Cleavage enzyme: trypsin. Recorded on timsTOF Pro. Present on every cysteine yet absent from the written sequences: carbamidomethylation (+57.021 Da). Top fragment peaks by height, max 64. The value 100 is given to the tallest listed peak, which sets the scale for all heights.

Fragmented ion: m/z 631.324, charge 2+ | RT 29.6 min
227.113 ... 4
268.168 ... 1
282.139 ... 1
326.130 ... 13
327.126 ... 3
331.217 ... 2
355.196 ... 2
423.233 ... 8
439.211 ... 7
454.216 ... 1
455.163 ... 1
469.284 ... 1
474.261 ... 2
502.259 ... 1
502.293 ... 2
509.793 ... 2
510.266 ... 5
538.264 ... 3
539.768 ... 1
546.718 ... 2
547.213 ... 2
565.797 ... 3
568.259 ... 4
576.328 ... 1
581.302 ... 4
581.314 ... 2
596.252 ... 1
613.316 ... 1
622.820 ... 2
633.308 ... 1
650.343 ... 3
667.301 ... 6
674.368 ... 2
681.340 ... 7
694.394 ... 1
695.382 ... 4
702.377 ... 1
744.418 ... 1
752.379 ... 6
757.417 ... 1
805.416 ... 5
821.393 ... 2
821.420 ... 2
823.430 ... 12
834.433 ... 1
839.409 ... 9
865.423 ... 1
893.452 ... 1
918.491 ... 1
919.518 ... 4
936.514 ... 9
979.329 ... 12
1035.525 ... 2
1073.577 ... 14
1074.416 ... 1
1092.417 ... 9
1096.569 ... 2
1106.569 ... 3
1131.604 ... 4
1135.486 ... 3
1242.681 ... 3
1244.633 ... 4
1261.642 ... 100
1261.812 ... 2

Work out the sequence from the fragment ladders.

The precursor, m/z 631.324 with charge state 2+, has neutral mass 1260.633 Da.

y series, read from the C-terminus, beginning at water plus a proton (19.018):
y2 227.113: +208.095 = perhaps A + H (order unknown)
y4 423.233: +196.120 = perhaps P + V (order unknown)
y5 510.266: +87.033 = S
y6 581.302: +71.036 = A
y7 694.394: +113.092 = L/I
y8 823.430: +129.036 = E
y9 936.514: +113.084 = L/I
y10 1073.577: +137.063 = H
Taking the last y ion from MH+ leaves 188.06 = perhaps G + M, or S + T (order unknown)

b ladder (N-terminus first), start = proton (1.007):
b? 326.130: +325.123 = a gap, left open
b? 439.211: +113.081 = L/I
b? 568.259: +129.048 = E
b? 681.340: +113.081 = L/I
b? 752.379: +71.039 = A
b? 839.409: +87.030 = S
b? 1035.525: +196.116 = perhaps P + V (order unknown)
b? 1106.569: +71.044 = A
Last b ion to whole peptide (MH+, less water): 137.06 = H

Sequence with mass gaps: [188.06]HLELAS[196.116]AH. Mass does not tell L from I, so L stands for either.

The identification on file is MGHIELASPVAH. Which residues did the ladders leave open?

188.06 Da is MG, whose residues add up to 188.062.
196.116 Da is PV, whose residues add up to 196.121.
Whole peptide: calculated 1260.628 Da, measured 1260.633.

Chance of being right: 0.99
Fragment assignments: y(2) at 227.113, b(3) at 326.130, int(ASPV) at 355.196, y(4) at 423.233, b(4) at 439.211, y(5) at 510.266, y(11)++ at 565.797, b(5) at 568.259, y(6) at 581.302, prec-NH3++ at 622.820, b(6) at 681.340, y(7) at 694.394, b(7) at 752.379, y(8)-H2O at 805.416, b(8)-H2O at 821.393, y(8) at 823.430, b(8) at 839.409, y(9)-H2O at 918.491, y(9) at 936.514, b(10) at 1035.525, y(10) at 1073.577, b(11) at 1106.569, prec at 1261.642